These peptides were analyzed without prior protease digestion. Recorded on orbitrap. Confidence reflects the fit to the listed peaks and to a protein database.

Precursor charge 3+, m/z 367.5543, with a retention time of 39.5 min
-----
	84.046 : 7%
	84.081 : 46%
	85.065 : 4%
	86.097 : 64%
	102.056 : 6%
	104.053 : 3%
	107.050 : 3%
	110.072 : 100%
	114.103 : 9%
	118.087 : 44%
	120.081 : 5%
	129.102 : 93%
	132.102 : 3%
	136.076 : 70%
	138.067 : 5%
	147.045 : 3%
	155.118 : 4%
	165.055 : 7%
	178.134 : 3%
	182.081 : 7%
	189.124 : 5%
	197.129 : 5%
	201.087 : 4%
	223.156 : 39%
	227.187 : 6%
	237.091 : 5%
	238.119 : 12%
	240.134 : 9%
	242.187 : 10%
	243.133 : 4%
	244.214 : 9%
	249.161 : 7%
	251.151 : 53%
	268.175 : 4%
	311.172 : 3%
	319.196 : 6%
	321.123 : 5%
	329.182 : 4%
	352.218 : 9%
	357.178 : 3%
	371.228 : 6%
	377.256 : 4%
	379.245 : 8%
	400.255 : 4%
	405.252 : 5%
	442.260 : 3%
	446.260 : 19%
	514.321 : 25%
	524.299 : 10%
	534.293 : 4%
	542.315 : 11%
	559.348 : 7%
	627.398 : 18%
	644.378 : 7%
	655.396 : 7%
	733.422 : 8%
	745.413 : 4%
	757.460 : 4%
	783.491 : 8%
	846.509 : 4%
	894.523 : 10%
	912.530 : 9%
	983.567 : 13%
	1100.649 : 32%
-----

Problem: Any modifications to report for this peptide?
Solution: None.

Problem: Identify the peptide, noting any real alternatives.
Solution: HLKYIKEAV
Posterior probability: 0.99

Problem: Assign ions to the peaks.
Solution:
  84.046 imm. E-H2O
  84.081 imm. K-NH3
  86.097 imm. L/I
  102.056 imm. E
  110.072 imm. H
  118.087 y1
  136.076 imm. Y
  189.124 y2
  201.087 int. EA
  223.156 a2
  242.187 int. LK
  251.151 b2
  311.172 int. KEA-H2O
  319.196 b5-H2O++
  329.182 int. KEA
  371.228 int. IKE
  379.245 b3
  405.252 int. LKY
  446.260 y4
  524.299 b4-H2O
  534.293 int. YIKE
  542.315 b4
  559.348 y5
  627.398 a5
  655.396 b5
  783.491 b6
  894.523 b7-H2O
  912.530 b7
  983.567 b8
  1100.649 precursor

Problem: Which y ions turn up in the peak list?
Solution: y1, y2, y4 and y5.

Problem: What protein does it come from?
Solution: FERM domain-containing protein 6 (FRMD6, Q96NE9), residues 216 to 224.